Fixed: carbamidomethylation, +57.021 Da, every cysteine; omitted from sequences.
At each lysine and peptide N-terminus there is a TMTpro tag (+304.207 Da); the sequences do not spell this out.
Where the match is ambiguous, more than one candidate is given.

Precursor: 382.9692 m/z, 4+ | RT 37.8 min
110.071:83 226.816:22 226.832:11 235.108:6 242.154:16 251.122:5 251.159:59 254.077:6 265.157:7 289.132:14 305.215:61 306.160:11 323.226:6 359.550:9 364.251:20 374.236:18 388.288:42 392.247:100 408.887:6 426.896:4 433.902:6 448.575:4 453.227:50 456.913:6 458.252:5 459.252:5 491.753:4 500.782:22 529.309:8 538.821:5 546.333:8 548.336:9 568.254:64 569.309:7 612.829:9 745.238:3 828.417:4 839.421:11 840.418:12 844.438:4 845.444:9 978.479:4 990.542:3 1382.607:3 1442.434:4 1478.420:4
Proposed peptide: SHKDFMR
Probability: 99%
Could also be: nothing close
Chemical formula: C55[13C]14H111N15[15N]4O17S
Calculated monoisotopic mass: 1527.8477 Da
Intensity explained: 60%
Bond coverage: 5 of 6
Observed mass: 1527.848 Da
Annotation: 110.071 (imm H), 265.157 (b2++), 289.132 (y2-NH3+), 305.215 (cleaved tag), 306.160 (y2+), 359.550 (b4+++), 364.251 (a1+), 392.247 (b1+), 453.227 (y3+), 500.782 (y5++), 529.309 (b2+), 538.821 (b4++), 548.336 (internal KD), 568.254 (y4+), 569.309 (y6++)

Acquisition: Material from Bdellovibrio bacteriovorus HD100 was analysed. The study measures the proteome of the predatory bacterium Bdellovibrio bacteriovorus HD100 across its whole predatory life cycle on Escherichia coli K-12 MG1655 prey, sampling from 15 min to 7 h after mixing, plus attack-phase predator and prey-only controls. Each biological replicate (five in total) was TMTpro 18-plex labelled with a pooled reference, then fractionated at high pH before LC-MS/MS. Experimental condition: strain: HD100 and K-12 MG1655; material: cell pellet; genotype: wild type; medium: Ca/HEPES buffer. Proteolysis was carried out with trypsin. Instrument used: Orbitrap Fusion Lumos.